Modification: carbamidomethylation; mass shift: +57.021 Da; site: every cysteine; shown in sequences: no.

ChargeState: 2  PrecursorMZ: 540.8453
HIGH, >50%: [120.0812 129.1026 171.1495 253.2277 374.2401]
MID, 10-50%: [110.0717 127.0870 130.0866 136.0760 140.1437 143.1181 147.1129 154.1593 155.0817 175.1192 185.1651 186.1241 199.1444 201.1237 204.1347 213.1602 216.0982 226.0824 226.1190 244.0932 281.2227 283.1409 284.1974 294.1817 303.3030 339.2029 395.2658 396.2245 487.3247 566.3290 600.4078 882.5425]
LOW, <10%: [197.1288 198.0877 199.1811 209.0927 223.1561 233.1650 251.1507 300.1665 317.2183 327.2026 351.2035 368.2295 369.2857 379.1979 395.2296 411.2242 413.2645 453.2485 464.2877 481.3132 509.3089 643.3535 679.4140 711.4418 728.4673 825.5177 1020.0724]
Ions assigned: {"147.11": "y1", "204.13": "y2", "317.22": "y3", "374.24": "y4", "487.32": "y5", "600.41": "y6", "728.47": "y7", "825.52": "y8", "413.26": "y8++", "882.54": "y9", "199.14": "b2", "129.10": "y1-H2O", "130.09": "y1-NH3", "186.12": "y2-H2O", "711.44": "y7-NH3", "171.15": "a2", "283.14": "internal-GPQ", "284.20": "internal-LIG", "339.20": "internal-PQL", "396.22": "internal-GPQL", "509.31": "internal-PQLIG"}
Interpretation: VVGPQLIGIGK
Chance of being right: 99%
Runners-up: n/a
Mods: none; Molecular formula: C50H89N13O13; Mass error: +5.3 ppm; Intensity explained: 44%; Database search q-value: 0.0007; Species: Mus musculus

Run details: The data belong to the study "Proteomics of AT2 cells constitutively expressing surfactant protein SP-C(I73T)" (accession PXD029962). Source organism: Mus musculus. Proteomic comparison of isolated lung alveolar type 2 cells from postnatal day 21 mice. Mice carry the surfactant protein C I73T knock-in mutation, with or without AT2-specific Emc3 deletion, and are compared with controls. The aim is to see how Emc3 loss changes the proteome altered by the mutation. Conditions of this sample: strain: C57BL/6J; material: isolated lung alveolar type 2 cells; genotype: wild type (WT/CreERT). For digestion, trypsin was used. Instrument: Q Exactive HF (fragmentation by HCD).